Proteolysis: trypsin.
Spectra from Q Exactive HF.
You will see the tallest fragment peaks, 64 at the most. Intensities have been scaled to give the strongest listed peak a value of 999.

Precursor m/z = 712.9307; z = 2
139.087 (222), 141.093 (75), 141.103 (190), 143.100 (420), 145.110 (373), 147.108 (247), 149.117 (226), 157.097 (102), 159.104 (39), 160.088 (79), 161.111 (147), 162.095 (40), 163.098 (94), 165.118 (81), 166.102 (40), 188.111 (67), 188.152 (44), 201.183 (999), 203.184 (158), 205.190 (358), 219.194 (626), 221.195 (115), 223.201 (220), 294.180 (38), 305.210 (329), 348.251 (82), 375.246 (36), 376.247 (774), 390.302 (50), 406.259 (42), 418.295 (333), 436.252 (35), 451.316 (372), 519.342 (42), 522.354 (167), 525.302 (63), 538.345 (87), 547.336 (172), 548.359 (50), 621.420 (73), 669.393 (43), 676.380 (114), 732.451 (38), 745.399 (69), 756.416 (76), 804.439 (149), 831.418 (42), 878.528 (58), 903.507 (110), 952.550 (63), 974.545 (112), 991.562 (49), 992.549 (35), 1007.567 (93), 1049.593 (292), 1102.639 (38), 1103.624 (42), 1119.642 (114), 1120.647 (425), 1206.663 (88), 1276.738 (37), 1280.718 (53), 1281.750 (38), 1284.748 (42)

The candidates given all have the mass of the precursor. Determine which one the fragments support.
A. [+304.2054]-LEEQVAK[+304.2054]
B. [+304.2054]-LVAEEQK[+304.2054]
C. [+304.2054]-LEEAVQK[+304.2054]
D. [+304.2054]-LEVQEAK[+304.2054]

[+304.2054]-LEEQVAK[+304.2054], option A.

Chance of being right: 99%
Fragment assignments:
mz,ion
305.210,intact tag
375.246,y4++
390.302,a1
418.295,b1
451.316,y1
519.342,a2
522.354,y2
547.336,b2
621.420,y3
676.380,b3
732.451,y4-NH3
804.439,b4
878.528,y5
903.507,b5
974.545,b6
1007.567,y6